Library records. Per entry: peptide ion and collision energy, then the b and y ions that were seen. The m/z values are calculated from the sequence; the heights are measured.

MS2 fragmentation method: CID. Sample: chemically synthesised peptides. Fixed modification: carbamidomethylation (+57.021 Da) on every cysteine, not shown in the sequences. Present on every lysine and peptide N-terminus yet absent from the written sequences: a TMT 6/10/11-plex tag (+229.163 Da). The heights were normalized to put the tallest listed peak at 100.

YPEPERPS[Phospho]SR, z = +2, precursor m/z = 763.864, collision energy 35
262.151 7 y2
393.234 94 b1
429.149 4 y3
454.703 2 y7++
490.286 6 b2
501.266 6 b6++
519.224 13 y8++
526.202 6 y4
549.793 3 b7++
567.751 10 y9++
619.329 85 b3
633.292 4 b8++
676.808 7 b9++
682.303 28 y5
716.382 67 b4
811.346 14 y6
845.424 51 b5
908.399 49 y7
1001.525 23 b6
1037.441 31 y8
1098.578 2 b7
1134.494 100 y9
1265.577 1 b8
1352.609 5 b9

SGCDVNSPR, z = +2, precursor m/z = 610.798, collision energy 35
175.119 1 y1
237.127 1 y4++
272.172 4 y2
317.202 3 b1
344.175 1 y6++
359.204 7 y3
374.224 3 b2
473.247 8 y4
534.254 5 b3
572.315 100 y5
649.281 87 b4
687.342 4 y6
748.350 10 b5
847.373 2 y7
862.393 12 b6
904.394 9 y8
949.425 17 b7
1046.477 7 b8

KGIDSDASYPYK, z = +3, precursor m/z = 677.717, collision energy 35
318.700 10 y3++
322.728 1 b2++
376.276 17 y1
379.270 4 b3++
400.231 6 y4++
436.784 72 b4++
479.266 2 y6++
480.300 5 b5++
537.813 97 b6++
539.339 20 y2
573.332 25 b7++
587.428 2 b1
616.848 56 b8++
636.392 100 y3
637.809 30 y9++
644.450 3 b2
698.380 46 b9++
746.906 7 b10++
757.534 2 b3
799.455 14 y4
828.438 5 b11++
872.561 3 b4
886.487 8 y5
957.524 21 y6
959.593 2 b5
1074.620 2 b6
1159.583 13 y8
1232.689 5 b8
1395.752 3 b9

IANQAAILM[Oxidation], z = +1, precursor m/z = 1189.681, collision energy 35
343.254 1 b1
414.291 2 b2
528.334 4 b3
656.393 13 b4
727.430 20 b5
798.467 48 b6
847.434 2 y8
911.551 100 b7
1024.635 97 b8